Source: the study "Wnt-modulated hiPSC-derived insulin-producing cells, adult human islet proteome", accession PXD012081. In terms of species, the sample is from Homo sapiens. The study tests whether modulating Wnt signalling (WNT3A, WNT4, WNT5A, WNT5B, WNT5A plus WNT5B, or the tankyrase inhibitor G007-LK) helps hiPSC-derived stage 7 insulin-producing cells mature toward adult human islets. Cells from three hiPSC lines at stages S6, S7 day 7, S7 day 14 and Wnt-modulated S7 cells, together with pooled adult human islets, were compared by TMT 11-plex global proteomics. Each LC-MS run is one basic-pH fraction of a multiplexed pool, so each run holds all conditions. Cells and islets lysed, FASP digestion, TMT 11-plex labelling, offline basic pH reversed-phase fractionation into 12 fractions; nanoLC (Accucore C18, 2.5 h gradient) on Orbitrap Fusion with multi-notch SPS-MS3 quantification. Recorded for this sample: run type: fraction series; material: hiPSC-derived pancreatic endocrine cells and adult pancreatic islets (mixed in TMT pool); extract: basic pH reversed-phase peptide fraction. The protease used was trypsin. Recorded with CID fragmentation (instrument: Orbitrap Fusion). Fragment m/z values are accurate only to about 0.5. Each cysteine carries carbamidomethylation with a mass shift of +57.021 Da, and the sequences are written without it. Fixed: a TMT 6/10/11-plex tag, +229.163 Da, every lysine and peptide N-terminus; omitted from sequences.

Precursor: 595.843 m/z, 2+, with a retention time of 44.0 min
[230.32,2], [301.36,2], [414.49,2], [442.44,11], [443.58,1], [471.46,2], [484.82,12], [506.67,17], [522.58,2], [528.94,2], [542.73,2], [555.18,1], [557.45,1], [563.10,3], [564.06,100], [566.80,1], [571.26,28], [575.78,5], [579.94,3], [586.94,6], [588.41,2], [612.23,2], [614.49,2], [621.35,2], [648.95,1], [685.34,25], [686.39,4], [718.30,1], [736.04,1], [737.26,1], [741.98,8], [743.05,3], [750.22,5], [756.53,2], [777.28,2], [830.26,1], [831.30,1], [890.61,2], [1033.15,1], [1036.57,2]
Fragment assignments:
m/z 685.34: b5
m/z 506.67: y4
m/z 586.94: prec-H2O++
m/z 686.39: b5 isotope
m/z 756.53: b6
m/z 301.36: b1
m/z 414.49: b2
Assignment: ALGVN[+0.9840]AM[+15.9949]LR (0.98)
Mods: deamidation on N5 and oxidation on M7 | Elemental formula: C48[13C]4H92N13[15N]O15S | Bonds covered: 4 of 8 | Measured neutral mass: 1189.671 Da | Order taken from the database: G3-N5, M7-R9